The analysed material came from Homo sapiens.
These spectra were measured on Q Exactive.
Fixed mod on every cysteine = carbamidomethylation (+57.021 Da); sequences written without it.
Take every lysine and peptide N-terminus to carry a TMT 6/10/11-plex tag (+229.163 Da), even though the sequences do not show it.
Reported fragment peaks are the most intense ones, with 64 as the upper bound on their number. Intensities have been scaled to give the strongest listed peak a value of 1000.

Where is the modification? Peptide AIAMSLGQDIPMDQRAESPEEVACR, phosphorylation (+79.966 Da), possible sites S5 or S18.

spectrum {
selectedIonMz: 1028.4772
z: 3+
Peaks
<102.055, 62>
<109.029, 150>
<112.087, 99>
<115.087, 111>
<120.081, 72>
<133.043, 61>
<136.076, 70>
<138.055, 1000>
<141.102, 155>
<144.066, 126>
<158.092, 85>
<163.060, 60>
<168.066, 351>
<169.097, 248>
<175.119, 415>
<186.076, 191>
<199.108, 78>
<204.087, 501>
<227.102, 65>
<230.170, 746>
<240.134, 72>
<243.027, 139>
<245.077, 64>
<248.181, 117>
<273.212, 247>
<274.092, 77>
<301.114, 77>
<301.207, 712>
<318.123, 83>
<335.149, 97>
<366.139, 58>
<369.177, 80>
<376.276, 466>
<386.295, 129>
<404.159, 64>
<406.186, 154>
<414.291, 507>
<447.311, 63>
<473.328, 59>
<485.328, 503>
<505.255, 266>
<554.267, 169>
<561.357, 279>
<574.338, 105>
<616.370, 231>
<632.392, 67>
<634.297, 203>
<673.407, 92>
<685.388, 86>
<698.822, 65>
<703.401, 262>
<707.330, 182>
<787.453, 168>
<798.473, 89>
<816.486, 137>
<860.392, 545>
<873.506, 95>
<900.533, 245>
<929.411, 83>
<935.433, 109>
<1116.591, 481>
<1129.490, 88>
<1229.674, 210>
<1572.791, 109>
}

So it is S18: AIAMSLGQDIPMDQRAES(ph)PEEVACR. Evidence: b5+ at 703.401, b9+ at 1116.591 and b10+ at 1229.674. Fits S18. Does not fit S5.

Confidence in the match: 99%
Fragment ions:
230.170,intact tag
301.207,b1+
860.392,y7+
414.291,b2+
485.328,b3+
1116.591,b9+
175.119,y1+
505.255,y4+
703.401,b5+
273.212,a1+
616.370,b4+
1229.674,b10+
634.297,y5+
707.330,y12-H3PO4++
406.186,y3+
816.486,b6+
386.295,a2+
1572.791,b13+
935.433,y16-H3PO4++
112.087,immonium R-NH3
335.149,y2+
873.506,b7+
798.473,b6-H2O+
1129.490,y10-H3PO4+
685.388,b5-H2O+
158.092,y1-NH3+
929.411,y8-H3PO4+
318.123,y2-NH3+
199.108,int(PE-CO)
301.114,int(GQD)
227.102,int(PE)
102.055,immonium E
133.043,immonium C(cam)